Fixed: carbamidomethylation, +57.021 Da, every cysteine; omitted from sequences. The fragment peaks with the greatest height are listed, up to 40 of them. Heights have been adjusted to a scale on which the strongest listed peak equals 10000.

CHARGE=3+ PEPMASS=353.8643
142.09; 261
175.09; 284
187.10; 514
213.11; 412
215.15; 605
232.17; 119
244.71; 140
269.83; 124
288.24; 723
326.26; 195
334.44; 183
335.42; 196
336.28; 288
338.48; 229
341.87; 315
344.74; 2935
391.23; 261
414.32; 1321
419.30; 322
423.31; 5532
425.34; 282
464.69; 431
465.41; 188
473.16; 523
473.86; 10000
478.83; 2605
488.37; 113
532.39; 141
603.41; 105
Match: ITEIDKQGR
How sure: 99%
Alternative assignments: none in contention
PTMs: none; Elemental formula: C44H78N14O16; Calculated mass: 1058.5720 Da; Precursor error: -0.9 ppm; Bonds covered: 3 of 8; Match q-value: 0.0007; Residues the ladder does not order: E3-G8
Fragment ions:
m/z 175.09: y1
m/z 187.10: a2
m/z 414.32: y7-18^2+
m/z 423.31: y7^2+
m/z 473.86: y8^2+

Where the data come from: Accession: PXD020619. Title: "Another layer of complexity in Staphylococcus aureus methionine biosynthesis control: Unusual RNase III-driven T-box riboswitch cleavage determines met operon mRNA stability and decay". The sample material stems from Staphylococcus aureus subsp. aureus str. Newman. Glass-bead lysis, TCEP reduction, iodoacetamide alkylation, tryptic in-solution digest, C18 ZipTip desalting; nanoLC (20 cm C18, 180 min acetonitrile gradient) on Orbitrap Elite/Velos Pro, full scan at 60,000 resolution, top-20 CID MS/MS in ion trap. The sample: strain: Newman; material: cells; medium: chemically defined medium without methionine; treatment: methionine addition after methionine deprivation; dose: 10 mM methionine. Peptides were produced with trypsin as the protease. Fragment tolerance: 0.5 m/z.